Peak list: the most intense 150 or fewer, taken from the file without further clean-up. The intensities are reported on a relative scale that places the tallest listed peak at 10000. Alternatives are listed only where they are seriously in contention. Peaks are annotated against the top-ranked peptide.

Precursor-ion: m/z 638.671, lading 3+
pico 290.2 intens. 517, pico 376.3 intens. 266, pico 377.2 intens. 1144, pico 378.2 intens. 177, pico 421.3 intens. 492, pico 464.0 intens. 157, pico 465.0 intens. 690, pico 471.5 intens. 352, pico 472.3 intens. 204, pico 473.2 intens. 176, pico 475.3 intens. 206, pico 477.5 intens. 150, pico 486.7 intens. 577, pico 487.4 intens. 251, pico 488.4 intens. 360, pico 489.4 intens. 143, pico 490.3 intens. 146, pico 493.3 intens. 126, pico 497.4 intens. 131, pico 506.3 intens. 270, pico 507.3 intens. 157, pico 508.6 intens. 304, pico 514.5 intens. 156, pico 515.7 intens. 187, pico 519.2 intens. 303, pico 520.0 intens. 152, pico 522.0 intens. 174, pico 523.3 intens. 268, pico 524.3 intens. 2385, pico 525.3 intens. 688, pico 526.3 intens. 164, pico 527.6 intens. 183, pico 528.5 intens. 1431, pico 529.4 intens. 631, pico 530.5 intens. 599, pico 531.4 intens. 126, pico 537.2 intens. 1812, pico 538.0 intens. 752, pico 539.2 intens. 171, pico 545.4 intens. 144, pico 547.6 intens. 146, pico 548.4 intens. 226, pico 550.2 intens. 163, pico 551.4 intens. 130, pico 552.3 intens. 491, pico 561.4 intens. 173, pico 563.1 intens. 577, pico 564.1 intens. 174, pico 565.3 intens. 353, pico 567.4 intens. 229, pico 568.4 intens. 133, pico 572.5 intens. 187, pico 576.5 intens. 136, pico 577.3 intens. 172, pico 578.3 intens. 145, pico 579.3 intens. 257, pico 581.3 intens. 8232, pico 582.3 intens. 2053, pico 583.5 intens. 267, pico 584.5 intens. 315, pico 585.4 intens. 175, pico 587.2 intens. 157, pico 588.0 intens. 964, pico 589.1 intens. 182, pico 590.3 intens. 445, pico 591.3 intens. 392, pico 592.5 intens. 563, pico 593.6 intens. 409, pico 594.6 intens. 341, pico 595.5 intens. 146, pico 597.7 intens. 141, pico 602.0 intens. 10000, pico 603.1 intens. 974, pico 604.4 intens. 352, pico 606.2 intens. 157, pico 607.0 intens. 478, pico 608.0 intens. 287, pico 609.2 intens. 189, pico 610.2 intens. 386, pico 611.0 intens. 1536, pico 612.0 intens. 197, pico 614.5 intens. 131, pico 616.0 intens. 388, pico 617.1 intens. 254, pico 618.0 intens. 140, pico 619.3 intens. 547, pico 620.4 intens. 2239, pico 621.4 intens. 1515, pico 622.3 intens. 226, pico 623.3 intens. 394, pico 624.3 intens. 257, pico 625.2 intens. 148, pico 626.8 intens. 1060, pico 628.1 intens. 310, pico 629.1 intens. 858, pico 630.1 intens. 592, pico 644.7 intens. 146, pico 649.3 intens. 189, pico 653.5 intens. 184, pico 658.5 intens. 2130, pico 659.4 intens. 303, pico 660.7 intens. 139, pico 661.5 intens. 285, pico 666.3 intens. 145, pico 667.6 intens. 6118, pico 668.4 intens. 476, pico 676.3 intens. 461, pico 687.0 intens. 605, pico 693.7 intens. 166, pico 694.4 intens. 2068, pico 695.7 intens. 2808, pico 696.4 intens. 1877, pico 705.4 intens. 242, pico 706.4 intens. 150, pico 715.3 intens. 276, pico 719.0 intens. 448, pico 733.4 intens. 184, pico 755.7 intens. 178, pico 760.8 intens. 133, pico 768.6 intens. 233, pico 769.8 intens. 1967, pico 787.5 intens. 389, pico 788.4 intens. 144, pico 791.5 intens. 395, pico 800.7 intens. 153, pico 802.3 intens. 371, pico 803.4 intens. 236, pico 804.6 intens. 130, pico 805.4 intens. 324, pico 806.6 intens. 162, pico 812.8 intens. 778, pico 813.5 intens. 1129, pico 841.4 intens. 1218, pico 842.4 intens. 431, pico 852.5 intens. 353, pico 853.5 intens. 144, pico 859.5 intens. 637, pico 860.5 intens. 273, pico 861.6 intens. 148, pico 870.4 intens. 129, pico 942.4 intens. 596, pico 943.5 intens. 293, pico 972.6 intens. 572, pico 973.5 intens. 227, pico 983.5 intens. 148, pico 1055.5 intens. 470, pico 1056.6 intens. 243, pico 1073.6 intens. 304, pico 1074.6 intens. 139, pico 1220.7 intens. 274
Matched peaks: 290.2 is y2 +DR; 377.2 is y3 +S; 524.3 is y4 +F; 581.3 is y5 +G; 694.4 is y6 +L; 942.4 is y8 +TF; 1055.5 is y9 +L; 629.1 is y12^2 +GSG; 859.5 is b6; 972.6 is b7 +L; 1073.6 is b8 +T; 537.2 is b8^2; 1220.7 is b9 +F; 611.0 is b9^2; 667.6 is b10^2 +L; 695.7 is b11^2 +G; 769.8 is b12^2 +F; 506.3 is y4-H2O; 602.0 is b9-H2O^2; 528.5 is y9^2 or b8-H2O^2; 658.5 is b10-H2O^2 or b3; 841.4 is y7 or b6-H2O; 378.2 is y3 iso1; 525.3 is y4 iso1; 582.3 is y5 iso1; 860.5 is b6 iso1; 943.5 is y8 iso1; 973.5 is b7 iso1; 1056.6 is y9 iso1; 1074.6 is b8 iso1
Possible identities:
#1 [+229.1629]-WIEGSGLTFLGFSDR (secure)
Theoretical neutral mass: 1912.9886 Da
Matched intensity: 56%

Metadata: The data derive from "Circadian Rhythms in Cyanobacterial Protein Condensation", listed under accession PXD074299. Taxonomy: Synechococcus elongatus PCC 7942 = FACHB-805. Recorded for this sample: strain: PCC 7942; time: dawn; extract: insoluble pellet fraction. Peptides were produced with trypsin as the protease. Run on Orbitrap Fusion Lumos, fragmented with CID. Expect fragment mass errors of up to 0.5 m/z.